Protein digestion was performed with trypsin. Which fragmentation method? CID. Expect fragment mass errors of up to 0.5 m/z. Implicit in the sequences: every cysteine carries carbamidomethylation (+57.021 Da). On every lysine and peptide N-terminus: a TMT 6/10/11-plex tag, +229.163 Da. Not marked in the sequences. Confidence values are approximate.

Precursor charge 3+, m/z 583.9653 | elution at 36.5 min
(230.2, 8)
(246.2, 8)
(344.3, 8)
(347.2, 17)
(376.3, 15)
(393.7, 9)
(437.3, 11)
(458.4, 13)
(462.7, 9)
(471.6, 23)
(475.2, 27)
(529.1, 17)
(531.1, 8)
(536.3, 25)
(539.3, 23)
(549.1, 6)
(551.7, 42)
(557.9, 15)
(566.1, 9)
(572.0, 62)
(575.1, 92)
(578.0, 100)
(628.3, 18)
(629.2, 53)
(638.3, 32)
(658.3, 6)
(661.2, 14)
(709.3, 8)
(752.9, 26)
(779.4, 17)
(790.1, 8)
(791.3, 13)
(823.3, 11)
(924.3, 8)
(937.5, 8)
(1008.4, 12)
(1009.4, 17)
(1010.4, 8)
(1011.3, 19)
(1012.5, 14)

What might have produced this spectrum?
EVAEQSSESVQTAR
Confidence: very strong, 99%

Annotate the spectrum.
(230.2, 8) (n/a)
(246.2, 8) (y2)
(344.3, 8) (n/a)
(347.2, 17) (y3)
(376.3, 15) (n/a)
(393.7, 9) (n/a)
(437.3, 11) (b6²⁺)
(458.4, 13) (b2)
(462.7, 9) (n/a)
(471.6, 23) (b7-H2O²⁺)
(475.2, 27) (y4)
(529.1, 17) (b3)
(531.1, 8) (n/a)
(536.3, 25) (b8-H2O²⁺)
(539.3, 23) (n/a)
(549.1, 6) (n/a)
(551.7, 42) (n/a)
(557.9, 15) (n/a)
(566.1, 9) (n/a)
(572.0, 62) (n/a)
(575.1, 92) (n/a)
(578.0, 100) (precursor-H2O³⁺)
(628.3, 18) (n/a)
(629.2, 53) (b10-H2O²⁺)
(638.3, 32) (b10²⁺)
(658.3, 6) (b4)
(661.2, 14) (y6)
(709.3, 8) (n/a)
(752.9, 26) (b12²⁺)
(779.4, 17) (b13-H2O²⁺)
(790.1, 8) (y7)
(791.3, 13) (n/a)
(823.3, 11) (n/a)
(924.3, 8) (n/a)
(937.5, 8) (n/a)
(1008.4, 12) (n/a)
(1009.4, 17) (n/a)
(1010.4, 8) (n/a)
(1011.3, 19) (n/a)
(1012.5, 14) (n/a)

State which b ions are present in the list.
b2, b3, b4, b6, b10 and b12.

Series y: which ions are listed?
y2, y3, y4, y6 and y7.

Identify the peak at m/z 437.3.
Assignment for m/z 437.3: b6²⁺, i.e. the first 6 residues (EVAEQS), charge 2+.